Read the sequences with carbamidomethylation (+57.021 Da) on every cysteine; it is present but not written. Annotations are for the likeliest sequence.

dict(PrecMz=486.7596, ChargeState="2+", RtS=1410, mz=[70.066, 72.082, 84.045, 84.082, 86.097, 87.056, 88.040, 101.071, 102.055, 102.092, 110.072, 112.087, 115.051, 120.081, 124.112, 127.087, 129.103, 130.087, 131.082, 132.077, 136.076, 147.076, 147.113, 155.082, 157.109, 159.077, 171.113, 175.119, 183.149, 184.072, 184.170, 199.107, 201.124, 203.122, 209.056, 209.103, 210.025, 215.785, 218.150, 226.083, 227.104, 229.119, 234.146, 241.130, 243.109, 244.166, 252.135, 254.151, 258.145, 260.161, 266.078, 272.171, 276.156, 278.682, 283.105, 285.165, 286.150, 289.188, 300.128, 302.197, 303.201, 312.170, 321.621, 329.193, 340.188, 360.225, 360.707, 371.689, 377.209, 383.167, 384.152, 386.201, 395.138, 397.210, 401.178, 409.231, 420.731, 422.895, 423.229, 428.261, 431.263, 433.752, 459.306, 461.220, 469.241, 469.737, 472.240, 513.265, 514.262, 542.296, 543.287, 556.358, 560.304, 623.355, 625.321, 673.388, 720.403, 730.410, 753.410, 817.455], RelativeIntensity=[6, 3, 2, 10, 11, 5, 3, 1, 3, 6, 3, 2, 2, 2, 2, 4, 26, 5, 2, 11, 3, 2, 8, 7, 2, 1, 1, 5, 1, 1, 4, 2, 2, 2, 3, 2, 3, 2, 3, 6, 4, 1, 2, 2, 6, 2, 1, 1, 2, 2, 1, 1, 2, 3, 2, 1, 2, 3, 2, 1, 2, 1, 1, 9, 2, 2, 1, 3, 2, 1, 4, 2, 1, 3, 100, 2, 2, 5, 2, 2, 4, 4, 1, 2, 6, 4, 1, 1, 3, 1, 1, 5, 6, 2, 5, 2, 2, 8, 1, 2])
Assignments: 147.113 (y1 +K); 218.150 (y2 +A); 289.188 (y3 +A); 360.225 (y4 +A); 431.263 (y5 +A); 560.304 (y6 +E); 673.388 (y7 +I); 730.410 (y8 +G); 243.109 (b2 +NQ); 300.128 (b3 +G); 129.103 (y1-H2O); 130.087 (y1-NH3); 201.124 (y2-NH3); 542.296 (y6-H2O); 420.731 (y9-H2O 2+); 226.083 (b2-NH3); 283.105 (b3-NH3); 87.056 (a1); 84.045 (imm(E-H2O)); 84.082 (imm(K-NH3)); 86.097 (imm(L/I)); 101.071 (imm(Q)); 102.055 (imm(E))
Best candidate: NQGIEAAAAK (99%)
Modified residues: none
Chemical formula: C40H69N13O15
Precursor error: +1.1 ppm
Cleavages seen: 8 of 9
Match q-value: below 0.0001
Species: Ectocarpus siliculosus
Residues the ladder does not order: N1-Q2

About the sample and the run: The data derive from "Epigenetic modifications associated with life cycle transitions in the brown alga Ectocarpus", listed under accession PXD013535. Sample source (organism): Ectocarpus siliculosus. Conditions of this sample: strain: Ec32; material: histones from isolated nuclei; extract: acid-extracted histones, SDS-PAGE gel band, protease digest. Protein digestion was performed with trypsin. The instrument in this experiment was Q Exactive HF-X; ions were fragmented by HCD.